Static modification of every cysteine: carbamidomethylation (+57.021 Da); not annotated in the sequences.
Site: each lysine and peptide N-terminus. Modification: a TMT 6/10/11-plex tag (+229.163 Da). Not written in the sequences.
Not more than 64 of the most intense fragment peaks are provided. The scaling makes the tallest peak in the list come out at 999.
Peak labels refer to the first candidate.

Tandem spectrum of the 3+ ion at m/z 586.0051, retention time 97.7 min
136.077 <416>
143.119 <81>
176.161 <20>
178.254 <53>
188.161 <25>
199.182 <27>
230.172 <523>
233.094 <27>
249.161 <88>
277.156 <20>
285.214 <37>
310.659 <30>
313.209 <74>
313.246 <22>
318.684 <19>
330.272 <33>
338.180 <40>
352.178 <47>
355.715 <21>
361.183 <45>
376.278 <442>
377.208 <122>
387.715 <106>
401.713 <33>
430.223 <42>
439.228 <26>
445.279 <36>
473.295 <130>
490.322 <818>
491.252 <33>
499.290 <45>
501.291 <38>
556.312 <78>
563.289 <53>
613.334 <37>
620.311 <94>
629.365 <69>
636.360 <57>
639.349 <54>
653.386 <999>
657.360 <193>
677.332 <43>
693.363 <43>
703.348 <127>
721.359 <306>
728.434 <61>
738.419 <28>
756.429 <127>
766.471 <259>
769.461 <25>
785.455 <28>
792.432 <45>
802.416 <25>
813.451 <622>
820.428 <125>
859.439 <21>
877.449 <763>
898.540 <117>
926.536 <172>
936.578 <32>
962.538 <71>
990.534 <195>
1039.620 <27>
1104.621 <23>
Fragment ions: 376.278 = y1+ +K | 490.322 = y2+ +N | 653.386 = y3+ +Y | 766.471 = y4+ +I | 936.578 = y6+ +GI | 377.208 = b1+ +M(ox) | 563.289 = b2+ +W | 620.311 = b3+ +G | 721.359 = b4+ +T | 820.428 = b5+ +V | 877.449 = b6+ +G | 990.534 = b7+ +I | 473.295 = y2-NH3+ | 636.360 = y3-NH3+ | 318.684 = y3-NH3++ | 499.290 = b2-CH4SO+ | 556.312 = b3-CH4SO+ | 657.360 = b4-CH4SO+ | 703.348 = b4-H2O+ | 756.429 = b5-CH4SO+ | 802.416 = b5-H2O+ | 813.451 = b6-CH4SO+ | 859.439 = b6-H2O+ | 926.536 = b7-CH4SO+ | 1039.620 = b8-CH4SO+ | 693.363 = a4+ | 792.432 = a5+ | 962.538 = a7+ | 249.161 = int IY-CO | 277.156 = int IY | 136.077 = Y immonium | 230.172 = whole tag
Proposed peptide: M(ox)WGTVGIIYNK (99%)
Modifications: oxidation on M1
Precursor mass error: +7.9 ppm
Share of listed intensity explained: 84%
Bond coverage: 10 of 10
Organism: Desulfitobacterium hafniense
Observed mass: 1754.993 Da
Termini: one end was not made by the enzyme
Stretches of unproven order: none

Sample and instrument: Source species: Desulfitobacterium hafniense DCB-2. Proteolytic enzyme: trypsin. The spectra come from Orbitrap Fusion Lumos, and fragmentation was by HCD.